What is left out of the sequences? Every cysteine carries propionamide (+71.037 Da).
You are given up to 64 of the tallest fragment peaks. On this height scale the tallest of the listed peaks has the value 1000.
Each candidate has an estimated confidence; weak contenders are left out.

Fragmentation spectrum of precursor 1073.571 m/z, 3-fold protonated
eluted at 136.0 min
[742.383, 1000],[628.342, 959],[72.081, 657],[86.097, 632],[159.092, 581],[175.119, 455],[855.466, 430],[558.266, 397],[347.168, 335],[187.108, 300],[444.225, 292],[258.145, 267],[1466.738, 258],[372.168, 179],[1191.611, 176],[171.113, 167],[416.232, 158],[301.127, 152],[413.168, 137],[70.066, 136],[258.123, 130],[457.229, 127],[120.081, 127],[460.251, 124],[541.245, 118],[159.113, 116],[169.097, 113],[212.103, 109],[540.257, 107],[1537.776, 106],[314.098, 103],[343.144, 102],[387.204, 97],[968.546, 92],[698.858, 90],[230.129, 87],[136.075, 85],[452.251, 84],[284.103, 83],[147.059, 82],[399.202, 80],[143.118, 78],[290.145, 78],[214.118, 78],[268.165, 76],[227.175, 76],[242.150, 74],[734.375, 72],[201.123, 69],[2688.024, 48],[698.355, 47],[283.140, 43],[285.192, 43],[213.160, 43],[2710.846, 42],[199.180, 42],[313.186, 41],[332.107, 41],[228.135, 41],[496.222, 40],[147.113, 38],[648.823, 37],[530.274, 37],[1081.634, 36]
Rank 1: SVAWNPSPAVCLVAAAVEDSVLLLNPALGDR
Chance of being right: 99%
Formula: C143H232N38O44S; Intensity explained: 86%; Cleavages seen: 15 of 30; Protein: Ribosome biogenesis protein BOP1 (BOP1, Q14137); Location: 459-489; Order not fixed by the main ion series: S1-V2, P6-A14, A16-V21, P26-A27
Matched peaks: y1 = 175.119, y2 = 290.145, y3 = 347.168, y4 = 460.251, y6 = 628.342, y7 = 742.383, y8 = 855.466, y9 = 968.546, y10 = 1081.634, b2 = 187.108, b3 = 258.145, b4 = 444.225, b5 = 558.266, b14 = 1466.738, b15 = 1537.776, b2-H2O = 169.097, b5-H2O = 540.257, b5-NH3 = 541.245, a2 = 159.113, a4 = 416.232, a5 = 530.274, int(VA-CO) = 143.118, int(VA) = 171.113, int(LL-CO) = 199.180, int(NP) = 212.103, int(LV) = 213.160, int(AAA) = 214.118, int(LL) = 227.175, int(LN) = 228.135, int(AW-CO) = 230.129, int(VAA) = 242.150, int(AW) = 258.123, int(PAV) = 268.165, int(NPA) = 283.140, int(WN) = 301.127, int(VAAA) = 313.186, int(EDS-H2O) = 314.098, int(EDS) = 332.107, int(AWN) = 372.168, int(VCL) = 387.204, int(PSPAV) = 452.251, imm P = 70.066, imm V = 72.081, imm L/I = 86.097, imm W = 159.092

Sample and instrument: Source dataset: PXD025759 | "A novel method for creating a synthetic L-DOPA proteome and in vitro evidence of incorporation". The biological material was derived from Homo sapiens. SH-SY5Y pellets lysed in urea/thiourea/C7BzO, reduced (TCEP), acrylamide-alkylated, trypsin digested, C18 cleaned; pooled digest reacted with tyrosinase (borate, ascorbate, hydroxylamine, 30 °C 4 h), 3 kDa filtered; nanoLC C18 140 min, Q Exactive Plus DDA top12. The digest was prepared with trypsin.